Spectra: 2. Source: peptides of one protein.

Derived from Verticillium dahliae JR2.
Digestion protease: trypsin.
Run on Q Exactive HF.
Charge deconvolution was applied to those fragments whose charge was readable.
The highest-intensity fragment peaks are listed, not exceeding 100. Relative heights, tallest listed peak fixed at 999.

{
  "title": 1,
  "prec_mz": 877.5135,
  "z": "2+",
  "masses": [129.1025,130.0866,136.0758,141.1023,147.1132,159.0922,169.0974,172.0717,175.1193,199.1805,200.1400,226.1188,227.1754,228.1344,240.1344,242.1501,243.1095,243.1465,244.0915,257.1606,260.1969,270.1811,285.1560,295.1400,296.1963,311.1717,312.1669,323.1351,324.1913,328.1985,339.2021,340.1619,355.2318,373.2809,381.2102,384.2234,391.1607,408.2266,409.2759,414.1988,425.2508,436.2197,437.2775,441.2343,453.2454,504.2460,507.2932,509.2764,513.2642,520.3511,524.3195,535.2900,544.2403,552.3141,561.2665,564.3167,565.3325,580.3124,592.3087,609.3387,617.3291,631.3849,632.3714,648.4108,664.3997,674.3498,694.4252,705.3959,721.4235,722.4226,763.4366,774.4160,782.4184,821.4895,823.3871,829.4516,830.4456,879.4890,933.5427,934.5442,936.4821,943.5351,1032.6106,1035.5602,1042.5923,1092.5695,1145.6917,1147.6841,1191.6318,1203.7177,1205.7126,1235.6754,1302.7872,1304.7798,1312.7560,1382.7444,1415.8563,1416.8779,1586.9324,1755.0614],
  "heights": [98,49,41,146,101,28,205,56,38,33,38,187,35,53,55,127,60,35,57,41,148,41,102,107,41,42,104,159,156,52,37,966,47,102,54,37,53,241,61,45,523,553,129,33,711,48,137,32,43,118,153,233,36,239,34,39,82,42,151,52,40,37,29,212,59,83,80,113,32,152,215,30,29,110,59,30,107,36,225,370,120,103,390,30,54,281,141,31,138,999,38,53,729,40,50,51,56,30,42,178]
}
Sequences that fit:
1. PAGNIVGLVGIDQFLLK (confident, 99%)
Marked peaks: 129.1025 = y1-H2O, 130.0866 = y1-NH3, 141.1023 = a2, 147.1132 = y1, 169.0974 = b2, 172.0717 = internal GN, 199.1805 = internal LL-CO, 200.1400 = internal NI-CO, 226.1188 = b3, 227.1754 = internal LL, 228.1344 = internal NI, 243.1095 = internal AGN, 244.0915 = internal DQ, 260.1969 = y2, 270.1811 = internal IVG, 285.1560 = internal GNI, 312.1669 = a4, 323.1351 = b4-NH3, 340.1619 = b4, 373.2809 = y3, 384.2234 = internal GNIV, 391.1607 = internal DQF, 414.1988 = internal GIDQ, 425.2508 = a5, 436.2197 = b5-NH3, 453.2454 = b5, 504.2460 = internal IDQF, 520.3511 = y4, 524.3195 = a6, 535.2900 = b6-NH3, 552.3141 = b6, 592.3087 = b7-NH3, 609.3387 = b7, 631.3849 = y5-NH3, 648.4108 = y5, 694.4252 = a8, 705.3959 = b8-NH3, 722.4226 = b8, 763.4366 = y6, 821.4895 = b9, 933.5427 = y8, 1032.6106 = y9, 1145.6917 = y10

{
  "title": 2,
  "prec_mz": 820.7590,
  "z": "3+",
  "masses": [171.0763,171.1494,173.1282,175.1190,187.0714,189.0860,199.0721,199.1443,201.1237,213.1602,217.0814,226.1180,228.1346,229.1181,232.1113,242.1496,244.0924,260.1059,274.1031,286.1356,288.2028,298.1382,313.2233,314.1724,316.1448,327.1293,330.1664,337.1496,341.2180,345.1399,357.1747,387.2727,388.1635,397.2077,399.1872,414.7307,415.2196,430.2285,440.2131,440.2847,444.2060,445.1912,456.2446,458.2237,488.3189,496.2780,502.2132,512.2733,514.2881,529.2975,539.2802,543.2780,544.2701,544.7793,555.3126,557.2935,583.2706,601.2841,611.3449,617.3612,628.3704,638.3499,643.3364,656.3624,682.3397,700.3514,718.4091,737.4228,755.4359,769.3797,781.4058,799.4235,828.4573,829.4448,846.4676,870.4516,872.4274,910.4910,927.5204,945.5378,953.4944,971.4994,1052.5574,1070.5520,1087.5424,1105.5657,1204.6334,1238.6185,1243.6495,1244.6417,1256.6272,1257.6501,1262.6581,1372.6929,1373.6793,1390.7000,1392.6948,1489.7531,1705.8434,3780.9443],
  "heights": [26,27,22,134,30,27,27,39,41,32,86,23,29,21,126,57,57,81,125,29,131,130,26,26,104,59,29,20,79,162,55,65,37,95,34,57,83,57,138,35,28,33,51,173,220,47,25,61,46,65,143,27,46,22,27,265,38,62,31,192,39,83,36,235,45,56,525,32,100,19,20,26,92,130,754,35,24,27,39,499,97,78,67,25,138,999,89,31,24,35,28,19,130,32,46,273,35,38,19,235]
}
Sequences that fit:
1. TDGALVVVDTVEGVC(+57.02)VQTETVLR (confident, 99%)
Marked peaks: 171.1494 = internal VV-CO, 173.1282 = internal TV-CO, 175.1190 = y1, 187.0714 = internal EG, 189.0860 = a2, 199.0721 = b2-H2O, 199.1443 = internal VV, 201.1237 = internal TV, 213.1602 = internal LV, 217.0814 = b2, 228.1346 = internal VQ, 229.1181 = internal VE, 232.1113 = internal VC(+57.02)-CO, 242.1496 = internal GAL, 244.0924 = internal DGA, 260.1059 = internal VC(+57.02), 274.1031 = b3, 288.2028 = y2, 314.1724 = internal VVD, 327.1293 = b4-H2O, 330.1664 = internal TVE, 341.2180 = internal GALV, 345.1399 = b4, 357.1747 = internal DGAL, 387.2727 = y3, 388.1635 = internal C(+57.02)VQ, 414.7307 = y7-H2O 2+, 415.2196 = y7-NH3 2+, 430.2285 = a5, 440.2131 = b5-H2O, 445.1912 = internal DTVE, 458.2237 = b5, 488.3189 = y4, 529.2975 = a6, 539.2802 = b6-H2O, 544.7793 = y9-NH3 2+, 557.2935 = b6, 617.3612 = y5, 628.3704 = a7, 638.3499 = b7-H2O, 656.3624 = b7, 718.4091 = y6, 737.4228 = b8-H2O, 755.4359 = b8, 828.4573 = y7-H2O, 829.4448 = y7-NH3, 846.4676 = y7, 870.4516 = b9, 927.5204 = y8-H2O, 945.5378 = y8, 953.4944 = b10-H2O, 971.4994 = b10, 1052.5574 = b11-H2O, 1105.5657 = y9, 1204.6334 = y10, 1238.6185 = b13-H2O, 1243.6495 = y11-H2O, 1256.6272 = b13, 1372.6929 = y12-H2O, 1373.6793 = y12-NH3, 1390.7000 = y12, 1705.8434 = y15

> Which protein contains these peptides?
Elongation factor 2 (BJF96_g2398, A0A2J8CTE7).

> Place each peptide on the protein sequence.
TDGALVVVDTVEGVCVQTETVLR (124-146), PAGNIVGLVGIDQFLLK (450-466).

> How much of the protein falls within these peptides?
Of 844 residues, they cover 40 (5%).